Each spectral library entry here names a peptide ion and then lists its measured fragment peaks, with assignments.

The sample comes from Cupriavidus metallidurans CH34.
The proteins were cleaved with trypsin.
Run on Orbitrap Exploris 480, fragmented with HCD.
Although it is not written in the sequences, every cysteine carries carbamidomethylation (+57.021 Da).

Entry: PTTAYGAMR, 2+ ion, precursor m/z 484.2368
{101.0709, 66}
{110.0712, 222}
{136.0755, 69} imm Y
{141.1022, 63}
{145.0970, 471}
{158.0925, 71} y1-NH3+
{169.0968, 85}
{169.1333, 419}
{171.1126, 464} a2+
{173.0919, 207}
{175.1191, 487} y1+
{181.0970, 182} b2-H2O+
{185.0916, 70}
{197.1285, 122}
{199.1076, 149} b2+
{239.1143, 72}
{267.1092, 72}
{270.1682, 114}
{282.1451, 107} b3-H2O+
{289.1319, 66} y2-NH3+
{326.1824, 302}
{343.2084, 952}
{434.2176, 206} y4+
{442.2763, 115}
{512.2477, 65}
{539.3295, 1000}
{556.2355, 72}
{597.2816, 289} y5+
{610.3673, 150}
{641.2914, 118}
{668.3175, 290} y6+
{710.3129, 175}
{728.3185, 195}
{769.3657, 618} y7+
{810.4872, 111}
{823.3928, 120}
{841.4050, 77}
{870.4122, 554} y8+
{912.4408, 88}
{939.5285, 98}
Probability correct: 99%

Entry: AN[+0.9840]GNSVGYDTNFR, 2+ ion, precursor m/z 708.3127
{159.1128, 38}
{175.1188, 126} y1+
{187.0713, 51} b2+
{202.0819, 40} internal NS
{227.1023, 31}
{241.0920, 36} internal GNS-H2O
{244.0919, 32} b3+
{248.1588, 32}
{259.1027, 42} internal GNS
{287.0986, 85} internal N[+0.9840]GN
{295.1045, 70}
{313.1126, 58}
{314.1348, 58}
{322.1874, 33} y2+
{341.1032, 45}
{356.1185, 60}
{358.1342, 30} b4+
{374.1293, 41} internal N[+0.9840]GNS
{382.1337, 54}
{395.2266, 32}
{400.1472, 54}
{410.1316, 54}
{428.1779, 35}
{433.2054, 32}
{436.2296, 33} y3+
{481.2046, 83}
{482.2662, 67}
{498.2320, 34}
{499.2137, 67}
{516.2395, 31}
{537.2776, 278} y4+
{652.3050, 141} y5+
{690.3444, 33}
{815.3677, 137} y6+
{855.3686, 53} y7-NH3+
{872.3884, 1000} y7+
{971.4559, 278} y8+
{1058.4895, 180} y9+
{1172.5249, 50} y10+
{1229.5439, 36} y11+
Probability correct: 98%

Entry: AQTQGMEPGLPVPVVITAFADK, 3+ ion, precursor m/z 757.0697
{159.0920, 133}
{169.1334, 1000} internal PV-CO
{175.1195, 168}
{183.1125, 115}
{183.1503, 149}
{197.1281, 583} internal PV
{200.1023, 134} b2+
{219.1153, 105}
{226.1178, 150}
{228.1344, 163}
{268.1650, 163} internal PGL
{296.1968, 355} internal VPV
{333.1768, 147} y3+
{480.2446, 160} y4+
{530.8088, 157} y10++
{545.3093, 172}
{551.2778, 170} y5+
{572.3544, 267}
{617.2641, 111} b6+
{652.3319, 279} y6+
{687.3812, 333}
{765.4155, 284} y7+
{786.4496, 272}
{799.9087, 187}
{863.9338, 194}
{864.4719, 555} y8+
{900.3954, 187} b9+
{924.4558, 112}
{956.9795, 220}
{957.4788, 307}
{963.5441, 120} y9+
{996.4515, 140} b10-NH3+
{1013.4564, 241} b10+
{1014.4815, 127}
{1025.4486, 113}
{1043.5811, 113} y10-NH3+
{1060.6002, 787} y10+
{1062.5857, 113}
{1144.6245, 109}
{1256.7234, 189} y12+
Probability correct: 99%